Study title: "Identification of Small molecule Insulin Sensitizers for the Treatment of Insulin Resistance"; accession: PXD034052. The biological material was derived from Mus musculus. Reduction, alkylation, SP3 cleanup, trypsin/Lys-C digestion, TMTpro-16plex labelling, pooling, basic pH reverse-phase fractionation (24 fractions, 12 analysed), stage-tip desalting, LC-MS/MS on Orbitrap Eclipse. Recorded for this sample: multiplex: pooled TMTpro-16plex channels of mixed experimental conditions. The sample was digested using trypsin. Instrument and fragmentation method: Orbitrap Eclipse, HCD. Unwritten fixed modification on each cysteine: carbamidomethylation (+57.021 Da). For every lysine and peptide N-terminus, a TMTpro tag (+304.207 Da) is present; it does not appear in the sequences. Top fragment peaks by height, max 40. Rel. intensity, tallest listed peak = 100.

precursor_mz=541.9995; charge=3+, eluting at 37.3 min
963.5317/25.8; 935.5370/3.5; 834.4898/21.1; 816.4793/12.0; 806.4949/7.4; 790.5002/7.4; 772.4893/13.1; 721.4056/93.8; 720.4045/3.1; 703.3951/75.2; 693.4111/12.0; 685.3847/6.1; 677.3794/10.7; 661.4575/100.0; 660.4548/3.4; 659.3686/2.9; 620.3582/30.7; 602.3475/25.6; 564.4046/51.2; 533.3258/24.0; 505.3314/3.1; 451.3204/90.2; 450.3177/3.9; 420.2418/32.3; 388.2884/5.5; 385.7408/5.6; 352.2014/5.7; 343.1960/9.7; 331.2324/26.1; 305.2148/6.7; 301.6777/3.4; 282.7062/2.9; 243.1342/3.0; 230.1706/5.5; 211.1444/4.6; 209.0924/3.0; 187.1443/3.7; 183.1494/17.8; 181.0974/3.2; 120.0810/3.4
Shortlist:
* DISTLEPLK	very likely, 85%
* DLSTIEPLK	long shot, 15%
Mass alone cannot separate the I and L versions.
Explained intensity: 90% | Bonds covered: 8 of 8 | Observed mass: 1622.977 Da
Assigned peaks for the leading candidate:
  451.3204 y1
  564.4046 y2
  282.7062 y2²⁺
  661.4575 y3
  331.2324 y3²⁺
  790.5002 y4
  420.2418 b1
  533.3258 b2
  620.3582 b3
  721.4056 b4
  834.4898 b5
  963.5317 b6
  772.4893 y4-H2O
  602.3475 b3-H2O
  703.3951 b4-H2O
  816.4793 b5-H2O
  505.3314 a2
  693.4111 a4
  806.4949 a5
  935.5370 a6
  183.1494 PL-CO internal
  211.1444 PL internal
  243.1342 LE internal
  305.2148 intact tag